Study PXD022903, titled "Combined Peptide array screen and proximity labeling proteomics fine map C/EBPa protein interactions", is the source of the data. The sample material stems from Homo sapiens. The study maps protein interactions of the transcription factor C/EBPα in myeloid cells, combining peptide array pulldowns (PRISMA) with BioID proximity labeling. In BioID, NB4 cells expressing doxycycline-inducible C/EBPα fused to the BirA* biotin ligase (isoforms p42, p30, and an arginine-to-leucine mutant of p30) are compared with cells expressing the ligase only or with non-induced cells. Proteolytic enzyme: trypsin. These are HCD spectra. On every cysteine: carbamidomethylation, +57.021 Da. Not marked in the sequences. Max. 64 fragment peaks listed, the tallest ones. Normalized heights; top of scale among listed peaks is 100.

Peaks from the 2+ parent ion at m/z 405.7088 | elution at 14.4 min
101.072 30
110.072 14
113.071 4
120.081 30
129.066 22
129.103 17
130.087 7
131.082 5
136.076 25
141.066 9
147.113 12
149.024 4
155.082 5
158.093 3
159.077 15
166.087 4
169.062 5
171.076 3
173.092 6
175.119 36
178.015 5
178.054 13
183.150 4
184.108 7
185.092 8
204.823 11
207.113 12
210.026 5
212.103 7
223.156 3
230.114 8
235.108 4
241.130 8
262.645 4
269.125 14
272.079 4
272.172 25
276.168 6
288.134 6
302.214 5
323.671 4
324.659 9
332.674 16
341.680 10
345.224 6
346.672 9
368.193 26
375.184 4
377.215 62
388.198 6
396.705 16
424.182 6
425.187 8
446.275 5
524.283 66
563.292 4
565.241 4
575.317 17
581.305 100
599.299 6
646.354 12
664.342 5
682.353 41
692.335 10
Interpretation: GATGFTTR (near certain)
Modified residues: none; Monoisotopic mass: 809.4032 Da; Matched intensity: 63%; Backbone bonds with an ion: 6 of 7; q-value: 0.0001; Taxon: Homo sapiens; Residues the ladder does not order: G1-A2
Identified fragments:
y1 +R 175.119
y2 +T 276.168
y3 +T 377.215
y4 +F 524.283
y4²⁺ 262.645
y5 +G 581.305
y6 +T 682.353
y6²⁺ 341.680
b2 +GA 129.066
b3 +T 230.114
y1-NH3 158.093
y5-H2O 563.292
y6-H2O 664.342
y6-H2O²⁺ 332.674
y7-H2O²⁺ 368.193
b3-H2O 212.103
b4-H2O 269.125
a2 101.072
precursor-H2O²⁺ 396.705
int TG-CO 131.082
int TG-H2O 141.066
int AT-H2O 155.082
int TG 159.077
int AT 173.092
immonium F 120.081